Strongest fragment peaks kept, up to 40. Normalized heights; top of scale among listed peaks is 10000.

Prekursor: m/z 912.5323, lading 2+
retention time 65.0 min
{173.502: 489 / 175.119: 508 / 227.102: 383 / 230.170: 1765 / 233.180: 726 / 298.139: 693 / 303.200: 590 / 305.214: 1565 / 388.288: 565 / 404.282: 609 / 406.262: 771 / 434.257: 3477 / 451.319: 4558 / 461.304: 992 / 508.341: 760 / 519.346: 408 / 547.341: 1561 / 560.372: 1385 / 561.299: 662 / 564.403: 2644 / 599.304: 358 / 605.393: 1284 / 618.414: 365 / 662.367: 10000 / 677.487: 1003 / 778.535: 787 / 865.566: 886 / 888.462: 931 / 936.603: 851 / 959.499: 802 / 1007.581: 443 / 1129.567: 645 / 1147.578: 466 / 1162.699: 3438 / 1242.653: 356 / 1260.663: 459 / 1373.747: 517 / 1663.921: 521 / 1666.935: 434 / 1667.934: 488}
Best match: [TMTpro]-ELDPEASTILK[TMTpro]
Estimated confidence: high
Modified residues: a TMTpro tag on the N-terminus and a TMTpro tag on K11
Explained intensity: 75%
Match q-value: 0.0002
Source protein: Protein unc-13 homolog C (Unc13c, Q62770)
Location: 1809-1819
Precursor neutral mass: 1823.050 Da
Order taken from the database: P4-E5
Fragment matches:
{173.502: 489 [?] / 175.119: 508 [?] / 227.102: 383 [int PE] / 230.170: 1765 [?] / 233.180: 726 [?] / 298.139: 693 [int PEA] / 303.200: 590 [?] / 305.214: 1565 [whole tag] / 388.288: 565 [?] / 404.282: 609 [?] / 406.262: 771 [a1] / 434.257: 3477 [b1] / 451.319: 4558 [y1] / 461.304: 992 [?] / 508.341: 760 [?] / 519.346: 408 [a2] / 547.341: 1561 [b2] / 560.372: 1385 [?] / 561.299: 662 [?] / 564.403: 2644 [y2] / 599.304: 358 [int PEASTI] / 605.393: 1284 [?] / 618.414: 365 [?] / 662.367: 10000 [b3] / 677.487: 1003 [y3] / 778.535: 787 [y4] / 865.566: 886 [y5] / 888.462: 931 [b5] / 936.603: 851 [y6] / 959.499: 802 [b6] / 1007.581: 443 [?] / 1129.567: 645 [b8-H2O] / 1147.578: 466 [b8] / 1162.699: 3438 [y8] / 1242.653: 356 [b9-H2O] / 1260.663: 459 [b9] / 1373.747: 517 [b10] / 1663.921: 521 [?] / 1666.935: 434 [?] / 1667.934: 488 [?]}

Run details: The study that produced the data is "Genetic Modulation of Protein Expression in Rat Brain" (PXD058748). Biological source: Rattus norvegicus. Recorded for this sample: material: whole brain. Proteolysis was carried out with trypsin. The peptide ions were fragmented by HCD; the mass spectrometer was Orbitrap Fusion.